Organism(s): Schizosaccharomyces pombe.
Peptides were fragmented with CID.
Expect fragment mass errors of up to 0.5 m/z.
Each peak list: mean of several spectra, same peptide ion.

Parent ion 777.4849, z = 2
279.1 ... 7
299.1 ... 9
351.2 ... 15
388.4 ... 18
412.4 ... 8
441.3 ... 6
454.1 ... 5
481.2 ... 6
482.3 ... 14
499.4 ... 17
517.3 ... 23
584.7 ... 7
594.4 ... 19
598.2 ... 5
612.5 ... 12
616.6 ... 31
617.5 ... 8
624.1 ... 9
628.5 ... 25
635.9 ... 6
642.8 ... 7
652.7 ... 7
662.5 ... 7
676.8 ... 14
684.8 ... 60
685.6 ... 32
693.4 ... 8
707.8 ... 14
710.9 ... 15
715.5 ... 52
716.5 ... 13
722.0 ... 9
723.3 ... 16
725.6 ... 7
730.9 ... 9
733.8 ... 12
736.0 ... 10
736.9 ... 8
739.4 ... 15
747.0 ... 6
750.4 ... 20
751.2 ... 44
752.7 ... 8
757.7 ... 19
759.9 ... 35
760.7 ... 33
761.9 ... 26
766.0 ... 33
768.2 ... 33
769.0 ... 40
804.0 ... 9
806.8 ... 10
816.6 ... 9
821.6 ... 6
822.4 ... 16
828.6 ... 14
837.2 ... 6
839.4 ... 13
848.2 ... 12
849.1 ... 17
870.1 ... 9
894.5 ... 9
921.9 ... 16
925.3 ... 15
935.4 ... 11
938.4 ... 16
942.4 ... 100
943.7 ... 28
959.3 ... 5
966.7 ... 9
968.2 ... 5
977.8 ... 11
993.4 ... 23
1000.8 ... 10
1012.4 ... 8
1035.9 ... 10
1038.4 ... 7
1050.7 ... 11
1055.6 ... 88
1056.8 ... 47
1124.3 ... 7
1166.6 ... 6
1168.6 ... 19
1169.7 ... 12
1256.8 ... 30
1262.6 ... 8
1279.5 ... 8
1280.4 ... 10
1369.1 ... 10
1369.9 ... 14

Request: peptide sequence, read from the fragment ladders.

Precursor: m/z 777.4849; charge: 2+; neutral mass: 1552.955 Da.

For the y series, read from the C-terminus and start from water plus a proton (19.018):
y(n) 388.4: +369.4 = an unassigned stretch
y(n) 517.3: +128.9 = E
y(n) 616.6: +99.3 = V
y(n) 715.5: +98.9 = V
y(n) 828.6: +113.1 = L/I
y(n) 942.4: +113.8 = N
y(n) 1055.6: +113.2 = L/I
y(n) 1168.6: +113.0 = L/I
y(n) 1369.1: +200.5 = maybe A + E, or C + P, or L/I + S, or T + V; order not shown
What is left from the last y ion to MH+: 184.9 = maybe A + N, or G + K/Q; order not shown

b-ion ladder, read starting at the N-terminus, from a single proton (1.007):
b(n) 299.1: +298.1 = an unassigned stretch
b(n) 612.5: +313.4 = an unassigned stretch
b(n) 839.4: +226.9 = maybe A + R, or K/Q + V, or L/I + N; order not shown
b(n) 938.4: +99.0 = V
b(n) 1166.6: +228.2 = maybe D + L/I, or E + V, or M + P, or N + N; order not shown
Gap from the last b ion to MH+ - H2O: 369.4 = an unassigned stretch

From b 299.1, y 1369.1 and the neutral mass: 113.2 = L/I
From b 299.1, y 1168.6 and the neutral mass: 87.3 = S

That gives <gap 184.9>LSLLNLVVE<gap 369.4>; these steps do not settle the rest. L is written for L/I.

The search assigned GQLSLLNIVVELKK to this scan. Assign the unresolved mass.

184.9 Da is GQ, whose residues add up to 185.080.
369.4 Da is LKK, whose residues add up to 369.274.
Total: 1552.955 Da calculated, 1552.955 Da from the precursor.

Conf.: high, 99%
Peak labels: 299.1: b3; 388.4: y3; 481.2: b5-H2O; 482.3: b5-NH3; 499.4: b5 or y4-H2O; 517.3: y4; 594.4: b6-H2O; 612.5: b6; 616.6: y5; 617.5: y5+i; 628.5: y11²⁺; 684.8: y12²⁺; 715.5: y6; 716.5: y6+i; 768.2: precursor-H2O²⁺; 821.6: b8-H2O; 822.4: b8-NH3; 828.6: y7; 839.4: b8; 938.4: b9; 942.4: y8; 1055.6: y9; 1166.6: b11; 1168.6: y10; 1169.7: y10+i; 1262.6: b12-NH3; 1369.1: y12